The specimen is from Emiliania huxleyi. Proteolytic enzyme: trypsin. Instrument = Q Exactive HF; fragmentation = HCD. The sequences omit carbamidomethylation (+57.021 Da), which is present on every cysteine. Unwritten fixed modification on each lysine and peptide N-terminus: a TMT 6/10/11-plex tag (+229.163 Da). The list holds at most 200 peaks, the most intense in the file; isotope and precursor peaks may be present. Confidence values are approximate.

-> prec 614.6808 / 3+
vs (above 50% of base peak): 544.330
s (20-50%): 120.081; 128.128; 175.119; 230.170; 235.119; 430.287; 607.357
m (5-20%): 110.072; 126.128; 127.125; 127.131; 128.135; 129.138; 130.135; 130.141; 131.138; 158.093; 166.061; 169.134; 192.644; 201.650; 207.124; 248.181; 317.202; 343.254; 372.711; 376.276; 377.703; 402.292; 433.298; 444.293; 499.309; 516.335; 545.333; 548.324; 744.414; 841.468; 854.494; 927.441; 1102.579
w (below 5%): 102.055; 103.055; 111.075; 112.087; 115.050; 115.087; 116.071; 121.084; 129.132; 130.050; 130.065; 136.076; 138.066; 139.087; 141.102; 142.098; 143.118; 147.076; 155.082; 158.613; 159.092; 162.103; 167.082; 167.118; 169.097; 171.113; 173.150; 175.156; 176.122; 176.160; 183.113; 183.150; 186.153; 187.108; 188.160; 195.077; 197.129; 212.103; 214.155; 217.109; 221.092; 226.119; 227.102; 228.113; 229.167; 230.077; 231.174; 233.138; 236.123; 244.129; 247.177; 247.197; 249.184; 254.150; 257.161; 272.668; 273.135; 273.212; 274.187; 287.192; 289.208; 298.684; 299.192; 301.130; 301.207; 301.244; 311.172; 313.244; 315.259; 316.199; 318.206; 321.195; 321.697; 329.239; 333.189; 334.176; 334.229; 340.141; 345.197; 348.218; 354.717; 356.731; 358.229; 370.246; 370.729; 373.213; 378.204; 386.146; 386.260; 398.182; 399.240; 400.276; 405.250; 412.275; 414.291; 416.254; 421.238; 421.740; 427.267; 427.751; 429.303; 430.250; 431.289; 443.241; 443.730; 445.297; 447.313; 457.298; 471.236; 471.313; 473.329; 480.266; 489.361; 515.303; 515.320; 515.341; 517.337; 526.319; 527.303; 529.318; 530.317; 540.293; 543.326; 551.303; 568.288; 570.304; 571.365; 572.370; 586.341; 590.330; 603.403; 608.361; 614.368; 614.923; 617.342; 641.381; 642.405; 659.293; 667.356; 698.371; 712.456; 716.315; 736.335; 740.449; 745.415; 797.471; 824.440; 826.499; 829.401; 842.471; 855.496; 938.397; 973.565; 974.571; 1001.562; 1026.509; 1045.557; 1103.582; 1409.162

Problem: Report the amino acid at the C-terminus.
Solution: R = arginine.

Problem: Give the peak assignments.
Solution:
* 544.33 = b3
* 120.08 = imm F
* 230.17 = cleaved tag
* 235.12 = int PH
* 430.29 = b2
* 607.36 = y5
* 128.13 = reporter
* 175.12 = y1
* 129.14 = reporter
* 110.07 = imm H
* 317.20 = b1
* 127.13 = reporter
* 128.14 = reporter
* 130.14 = reporter
* 545.33 = b3 isotope
* 127.13 = reporter
* 169.13 = int PV-CO
* 841.47 = y7
* 126.13 = reporter
* 131.14 = reporter
* 444.29 = y4
* 1102.58 = y10
* 516.34 = a3
* 854.49 = b7
* 372.71 = y6++
* 207.12 = int PH-CO
* 402.29 = a2
* 158.09 = y1-NH3
* 744.41 = y6
* 130.14 = reporter
* 842.47 = y7 isotope
* 136.08 = imm Y
* 273.14 = int HY-CO
* 608.36 = y5 isotope
* 301.13 = int HY
* 641.38 = b4
* 289.21 = a1
* 257.16 = y2-NH3
* 1103.58 = y10 isotope
* 334.18 = int YGL
* 129.13 = reporter
* 797.47 = b6
* 231.17 = cleaved tag isotope
* 973.57 = a8
* 121.08 = imm F isotope
* 421.24 = y7++
* 412.28 = b2-H2O
* 373.21 = y6++ isotope
* 590.33 = y5-NH3
* 254.15 = int PVG
* 855.50 = b7 isotope
* 1001.56 = b8
* 445.30 = y4 isotope
* 712.46 = a5
* 236.12 = int PH isotope
* 667.36 = int PHYGLV
* 143.12 = int GL-CO
* 112.09 = imm R-NH3
* 274.19 = y2
* 740.45 = b5
* 517.34 = a3 isotope
* 212.10 = int NP
* 526.32 = b3-H2O
* 568.29 = int PHYGL
* 1045.56 = y9
* 431.29 = b2 isotope
* 171.11 = int GL
* 745.42 = y6 isotope
* 471.24 = int HYGL
* 197.13 = int PV
* 115.05 = int GG
* 398.18 = int PHY
* 311.17 = int NPV
* 826.50 = a7
* 221.09 = int YG
* 974.57 = a8 isotope
* 176.12 = y1 isotope
* 421.74 = y7++ isotope
* 527.30 = b3-NH3
* 370.25 = y3-NH3
* 427.27 = y4-NH3
* 824.44 = y7-NH3
* 111.08 = imm H isotope
* 318.21 = b1 isotope

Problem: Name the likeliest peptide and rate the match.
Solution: {"SINPVGGFPHYGLVR": "99%"}

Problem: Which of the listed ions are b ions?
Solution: b1, b2, b3, b4, b5, b6, b7 and b8.

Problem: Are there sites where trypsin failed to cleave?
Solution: No site was missed.

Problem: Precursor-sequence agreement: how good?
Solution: m/z calculated: 614.6790. Resulting error: +3.0 ppm.